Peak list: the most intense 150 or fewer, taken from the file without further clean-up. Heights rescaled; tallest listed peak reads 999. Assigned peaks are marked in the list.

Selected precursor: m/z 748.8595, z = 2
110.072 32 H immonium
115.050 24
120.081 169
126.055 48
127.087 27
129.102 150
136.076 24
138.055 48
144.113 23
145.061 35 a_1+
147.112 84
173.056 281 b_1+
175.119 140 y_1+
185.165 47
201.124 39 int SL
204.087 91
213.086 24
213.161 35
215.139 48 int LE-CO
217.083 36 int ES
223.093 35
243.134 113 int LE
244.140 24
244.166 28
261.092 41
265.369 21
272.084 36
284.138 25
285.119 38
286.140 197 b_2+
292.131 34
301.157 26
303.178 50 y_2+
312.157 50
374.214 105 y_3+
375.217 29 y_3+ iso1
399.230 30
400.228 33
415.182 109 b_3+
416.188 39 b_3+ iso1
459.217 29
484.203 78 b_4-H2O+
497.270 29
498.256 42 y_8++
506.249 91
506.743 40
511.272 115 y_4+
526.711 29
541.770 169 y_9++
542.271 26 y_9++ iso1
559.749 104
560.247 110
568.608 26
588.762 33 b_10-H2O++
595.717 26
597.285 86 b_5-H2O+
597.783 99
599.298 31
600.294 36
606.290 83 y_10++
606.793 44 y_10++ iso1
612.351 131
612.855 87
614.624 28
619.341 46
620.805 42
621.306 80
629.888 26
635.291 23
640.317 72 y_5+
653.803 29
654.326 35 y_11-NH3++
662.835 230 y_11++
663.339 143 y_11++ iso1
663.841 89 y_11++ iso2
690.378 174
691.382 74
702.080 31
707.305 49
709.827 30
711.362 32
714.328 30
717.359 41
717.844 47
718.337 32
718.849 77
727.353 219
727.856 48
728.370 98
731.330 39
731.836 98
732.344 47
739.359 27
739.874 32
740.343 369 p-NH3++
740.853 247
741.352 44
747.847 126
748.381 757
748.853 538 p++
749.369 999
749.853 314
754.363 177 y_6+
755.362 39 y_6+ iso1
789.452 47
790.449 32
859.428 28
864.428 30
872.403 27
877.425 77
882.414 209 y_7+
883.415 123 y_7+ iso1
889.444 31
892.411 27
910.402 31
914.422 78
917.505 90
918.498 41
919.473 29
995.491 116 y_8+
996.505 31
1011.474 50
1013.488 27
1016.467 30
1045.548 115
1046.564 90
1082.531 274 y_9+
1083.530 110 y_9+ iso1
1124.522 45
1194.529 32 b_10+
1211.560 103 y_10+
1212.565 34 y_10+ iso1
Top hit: (+43.01)-ELESLQNEHAQR, probability 0.99
Monoisotopic mass: 1495.7015 Da; Error: +1.9 ppm; Explained intensity: 40%; From protein: Ski-like protein (SKIL, P12757); Residues: 581-592; Protein's organism: Homo sapiens; Observed mass: 1495.704 Da; Order not fixed by the main ion series: none

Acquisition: The sample comes from Homo sapiens. The sample: strain: U2OS; treatment: hydroxyurea; time: 2 h; extract: His10-SUMO-2 conjugate purification (denaturing). Enzyme used for proteolysis: trypsin. Precursor fragmentation: HCD.